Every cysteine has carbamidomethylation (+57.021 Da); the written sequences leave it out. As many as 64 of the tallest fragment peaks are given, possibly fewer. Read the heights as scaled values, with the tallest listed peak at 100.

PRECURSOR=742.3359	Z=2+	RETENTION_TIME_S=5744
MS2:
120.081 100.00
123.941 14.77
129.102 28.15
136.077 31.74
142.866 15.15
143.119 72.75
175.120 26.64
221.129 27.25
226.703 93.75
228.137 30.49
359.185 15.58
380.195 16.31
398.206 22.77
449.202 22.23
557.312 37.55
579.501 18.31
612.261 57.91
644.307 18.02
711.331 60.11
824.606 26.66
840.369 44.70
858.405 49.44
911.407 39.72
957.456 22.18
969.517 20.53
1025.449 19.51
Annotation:
mz,ion
120.081,Imm-F
136.077,Imm-Y
175.120,y1
612.261,y4
644.307,b6
711.331,y5
840.369,y6
911.407,y7
1025.449,y8
Best match: [Gln->pyro-Glu]-QVFTNAEVYNCR [0.99]
Precursor error: +0.7 ppm
Cleavages seen: 6 of 11
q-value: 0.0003
Protein match: Tyrosine-protein kinase BAZ1B (BAZ1B, Q9UIG0)
Organism: Homo sapiens
Stretches of unproven order: Q1-T4, Y9-C11

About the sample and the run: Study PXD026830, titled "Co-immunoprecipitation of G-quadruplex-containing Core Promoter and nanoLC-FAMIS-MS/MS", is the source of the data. The origin of the sample is Homo sapiens. Sample details: strain: HEK293T; material: nuclear extract; extract: pull-down with biotinylated G4-containing core promoter DNA; treatment: TMPyP4; dose: 20 µM. Digestion protease: trypsin. Recorded with HCD fragmentation (instrument: Orbitrap Exploris 480).